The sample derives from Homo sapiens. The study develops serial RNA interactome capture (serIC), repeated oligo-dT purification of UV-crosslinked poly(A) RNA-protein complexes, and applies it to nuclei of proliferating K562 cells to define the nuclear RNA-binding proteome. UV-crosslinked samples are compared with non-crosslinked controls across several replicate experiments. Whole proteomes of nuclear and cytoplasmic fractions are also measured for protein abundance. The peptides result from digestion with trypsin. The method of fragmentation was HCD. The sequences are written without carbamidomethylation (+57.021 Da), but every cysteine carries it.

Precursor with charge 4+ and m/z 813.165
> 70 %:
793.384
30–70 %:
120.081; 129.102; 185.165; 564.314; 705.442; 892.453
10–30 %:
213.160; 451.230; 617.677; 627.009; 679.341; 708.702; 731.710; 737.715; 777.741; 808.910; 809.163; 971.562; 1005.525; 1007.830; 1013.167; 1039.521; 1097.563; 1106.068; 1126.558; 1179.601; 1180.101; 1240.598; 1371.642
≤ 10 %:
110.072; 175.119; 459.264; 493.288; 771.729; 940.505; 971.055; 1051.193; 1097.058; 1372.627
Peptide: VLKQVHPDTGISSKAM(ox)GIMNSFVNDIFER 80%; else VLKQVHPDTGISSKAMGIM(ox)NSFVNDIFER 10%
Ion assignments for the leading candidate:
793.384: y_6
892.453: y_7
120.081: Imm-F
185.165: a_2
705.442: b_6
564.314: y_4
679.341: y_5
1039.521: y_8
451.230: y_3
213.160: b_2
1013.167: y_27+++
809.163: precursor-NH3++++ 13C
737.715: b_21+++
1180.101: b_22++ 13C
808.910: precursor-NH3++++
708.702: b_20+++
1106.068: b_21++
1240.598: y_10
1371.642: y_11
1126.558: y_9
1097.563: b_21-NH3++
1179.601: b_22++
627.009: b_18+++
1005.525: b_19++
459.264: b_8++
1097.058: b_21-H2O++
175.119: y_1
493.288: int. KQVH
110.072: Imm-H